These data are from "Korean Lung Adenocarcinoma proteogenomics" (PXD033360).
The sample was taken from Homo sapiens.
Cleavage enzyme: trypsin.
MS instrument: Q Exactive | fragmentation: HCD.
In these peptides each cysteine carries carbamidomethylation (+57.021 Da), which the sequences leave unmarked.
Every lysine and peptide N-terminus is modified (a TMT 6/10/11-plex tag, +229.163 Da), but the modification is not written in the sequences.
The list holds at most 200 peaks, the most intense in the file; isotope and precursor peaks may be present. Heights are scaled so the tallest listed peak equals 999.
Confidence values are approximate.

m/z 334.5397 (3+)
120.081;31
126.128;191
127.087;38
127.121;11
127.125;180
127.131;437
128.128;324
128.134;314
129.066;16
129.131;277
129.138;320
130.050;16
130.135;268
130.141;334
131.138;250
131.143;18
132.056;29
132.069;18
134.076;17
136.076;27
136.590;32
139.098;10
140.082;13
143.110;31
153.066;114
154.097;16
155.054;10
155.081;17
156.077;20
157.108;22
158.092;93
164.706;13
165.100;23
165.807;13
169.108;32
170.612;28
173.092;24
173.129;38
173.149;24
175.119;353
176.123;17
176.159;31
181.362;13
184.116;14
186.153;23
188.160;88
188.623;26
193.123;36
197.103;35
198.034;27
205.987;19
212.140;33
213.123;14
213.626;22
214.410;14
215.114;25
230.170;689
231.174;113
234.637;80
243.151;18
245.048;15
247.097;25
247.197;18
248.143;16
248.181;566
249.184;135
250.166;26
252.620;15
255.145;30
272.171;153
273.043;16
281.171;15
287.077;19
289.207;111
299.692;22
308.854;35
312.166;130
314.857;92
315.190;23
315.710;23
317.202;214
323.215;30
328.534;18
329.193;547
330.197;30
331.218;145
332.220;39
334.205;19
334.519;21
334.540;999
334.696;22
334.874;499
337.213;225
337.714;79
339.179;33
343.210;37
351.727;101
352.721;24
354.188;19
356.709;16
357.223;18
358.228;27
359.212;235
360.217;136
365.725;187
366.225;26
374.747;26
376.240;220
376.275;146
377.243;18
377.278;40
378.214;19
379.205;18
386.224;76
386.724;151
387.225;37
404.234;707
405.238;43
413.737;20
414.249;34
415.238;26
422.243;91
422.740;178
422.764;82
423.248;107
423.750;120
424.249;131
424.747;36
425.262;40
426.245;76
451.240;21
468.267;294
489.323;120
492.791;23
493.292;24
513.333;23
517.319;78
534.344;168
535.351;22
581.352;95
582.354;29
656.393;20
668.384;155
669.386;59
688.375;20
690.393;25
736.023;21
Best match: SSLRGPR (confident)
Elemental formula: C39[13C]4H77N14[15N]O12
Calculated monoisotopic mass: 1000.5981 Da
Error: -0.8 ppm
Explained intensity: 68%
Backbone bonds with an ion: 6 of 6
Species: Homo sapiens
Stretches of unproven order: none
Peaks accounted for: 175.119 y1 | 272.171 y2 | 136.590 y2^2 | 329.193 y3 | 165.100 y3^2 | 243.151 y4^2 | 299.692 y5^2 | 343.210 y6^2 | 317.202 b1 | 404.234 b2 | 517.319 b3 | 337.213 b4^2 | 365.725 b5^2 | 414.249 b6^2 | 157.108 y1-H2O | 158.092 y1-NH3 | 255.145 y2-NH3 | 312.166 y3-NH3 | 468.267 y4-NH3 | 234.637 y4-NH3^2 | 581.352 y5-NH3 | 668.384 y6-NH3 | 386.224 b2-H2O | 656.393 b4-NH3 | 289.207 a1 | 376.240 a2 | 489.323 a3 | 328.534 precursor-H2O^3 | 334.540 precursor^3 | 127.087 internal GP-CO | 155.081 internal GP | 357.223 internal SLR | 230.170 whole tag | 126.128 reporter ion | 127.121 reporter ion | 127.125 reporter ion | 127.131 reporter ion | 128.128 reporter ion | 128.134 reporter ion | 129.131 reporter ion | 129.138 reporter ion | 130.135 reporter ion | 130.141 reporter ion | 131.138 reporter ion | 131.143 reporter ion | 176.123 y1+i | 231.174 whole tag+i | 330.197 y3+i | 334.874 precursor^3+i | 337.714 b4^2+i | 366.225 b5^2+i | 377.243 a2+i | 387.225 b2-H2O+i | 405.238 b2+i | 582.354 y5-NH3+i | 669.386 y6-NH3+i